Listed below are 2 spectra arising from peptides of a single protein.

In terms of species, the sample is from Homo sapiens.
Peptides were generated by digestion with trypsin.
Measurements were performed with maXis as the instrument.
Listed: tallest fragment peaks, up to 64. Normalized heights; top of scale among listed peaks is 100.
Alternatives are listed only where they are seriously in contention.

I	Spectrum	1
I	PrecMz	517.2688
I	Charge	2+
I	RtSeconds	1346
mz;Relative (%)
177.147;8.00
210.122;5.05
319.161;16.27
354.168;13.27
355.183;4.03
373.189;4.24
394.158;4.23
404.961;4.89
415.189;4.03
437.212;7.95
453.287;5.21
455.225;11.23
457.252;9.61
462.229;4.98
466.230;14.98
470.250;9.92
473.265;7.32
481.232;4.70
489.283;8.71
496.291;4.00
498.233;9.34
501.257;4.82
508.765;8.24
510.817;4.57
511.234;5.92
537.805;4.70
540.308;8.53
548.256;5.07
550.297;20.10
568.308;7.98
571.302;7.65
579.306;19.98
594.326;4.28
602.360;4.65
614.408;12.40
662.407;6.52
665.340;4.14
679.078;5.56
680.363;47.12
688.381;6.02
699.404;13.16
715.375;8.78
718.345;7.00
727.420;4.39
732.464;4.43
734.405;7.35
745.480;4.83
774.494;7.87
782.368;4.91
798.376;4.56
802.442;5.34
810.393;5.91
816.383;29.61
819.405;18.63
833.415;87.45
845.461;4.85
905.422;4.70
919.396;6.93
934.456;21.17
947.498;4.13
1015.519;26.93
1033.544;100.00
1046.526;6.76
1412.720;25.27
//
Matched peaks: y3 = 319.161; b4-H2O = 437.212; b4 = 455.225; y4 = 466.230; b5-H2O = 550.297; b5 = 568.308; y6 = 680.363; b6 = 715.375; y7-NH3 = 816.383; y7 = 833.415
Matches:
  SLH(ox)TLFGDK	fairly confident

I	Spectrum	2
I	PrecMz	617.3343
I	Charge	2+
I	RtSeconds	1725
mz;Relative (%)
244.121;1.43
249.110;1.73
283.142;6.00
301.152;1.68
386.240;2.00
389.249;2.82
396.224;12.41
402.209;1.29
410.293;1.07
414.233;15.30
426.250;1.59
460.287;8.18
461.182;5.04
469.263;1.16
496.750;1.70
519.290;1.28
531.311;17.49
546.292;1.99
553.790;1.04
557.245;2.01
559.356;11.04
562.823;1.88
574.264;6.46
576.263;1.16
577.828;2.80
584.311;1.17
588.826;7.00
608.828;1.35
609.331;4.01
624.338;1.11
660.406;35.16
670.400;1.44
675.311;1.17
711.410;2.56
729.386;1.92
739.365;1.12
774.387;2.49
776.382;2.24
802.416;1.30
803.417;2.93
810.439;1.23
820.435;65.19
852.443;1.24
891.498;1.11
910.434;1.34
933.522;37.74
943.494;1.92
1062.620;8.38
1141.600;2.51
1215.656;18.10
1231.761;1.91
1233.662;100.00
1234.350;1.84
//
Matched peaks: b3-H2O = 283.142; b3 = 301.152; a4 = 386.240; y3 = 389.249; b4-H2O = 396.224; y7-NH3^2 = 402.209; b4 = 414.233; y4 = 460.287; y9^2 = 531.311; b5-NH3 = 557.245; y5 = 559.356; b5 = 574.264; y10^2 = 588.826; parent-NH3^2 = 608.828; y6 = 660.406; b6 = 675.311; b7 = 774.387; y7-H2O = 802.416; y7-NH3 = 803.417; y7 = 820.435; y8 = 933.522; parent = 1233.662
Matches:
  GDKLC(cam)TVATLR	confident

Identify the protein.
Albumin (ALB, P02768).

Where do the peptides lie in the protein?
SLHTLFGDK (89-97), GDKLCTVATLR (95-105).

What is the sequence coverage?
Coverage: 17 of 609 residues, 3%.